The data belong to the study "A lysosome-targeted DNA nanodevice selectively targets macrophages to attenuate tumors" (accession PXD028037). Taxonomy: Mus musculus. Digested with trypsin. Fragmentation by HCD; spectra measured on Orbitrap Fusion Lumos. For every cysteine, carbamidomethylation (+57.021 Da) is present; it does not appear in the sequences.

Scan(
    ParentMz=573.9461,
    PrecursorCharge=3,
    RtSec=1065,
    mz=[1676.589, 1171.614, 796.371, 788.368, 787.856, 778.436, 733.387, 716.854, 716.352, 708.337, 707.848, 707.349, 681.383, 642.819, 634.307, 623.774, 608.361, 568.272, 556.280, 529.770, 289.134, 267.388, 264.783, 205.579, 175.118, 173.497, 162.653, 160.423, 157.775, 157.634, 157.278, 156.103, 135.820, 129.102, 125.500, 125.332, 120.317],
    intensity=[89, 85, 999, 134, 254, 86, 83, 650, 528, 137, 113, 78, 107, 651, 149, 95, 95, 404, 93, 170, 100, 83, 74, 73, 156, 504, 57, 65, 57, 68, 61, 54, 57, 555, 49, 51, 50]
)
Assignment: KCFPESHTTEATRR
ID confidence: 90%
Mods: only the fixed ones
Molecular formula: C71H114N24O24S
Error: +0.4 ppm
Cleavages seen: 6 of 13
Source protein: Bleomycin hydrolase (Blmh, Q8R016)
Location: 163-176
Protein's organism: Mus musculus
Observed mass: 1718.816 Da
Residues whose order the peaks leave open: P4-E5, S6-T8, T9-R13
Matched peaks: 175.118 [y1] | 289.134 [b2] | 529.770 [y9^2] | 568.272 [p-NH3^3] | 634.307 [y11-NH3^2] | 642.819 [y11^2] | 707.349 [y12-H2O^2] | 707.848 [y12-NH3^2] | 716.352 [y12^2] | 716.854 [y12^2 13C] | 733.387 [y6] | 787.856 [y13-NH3^2] | 796.371 [y13^2]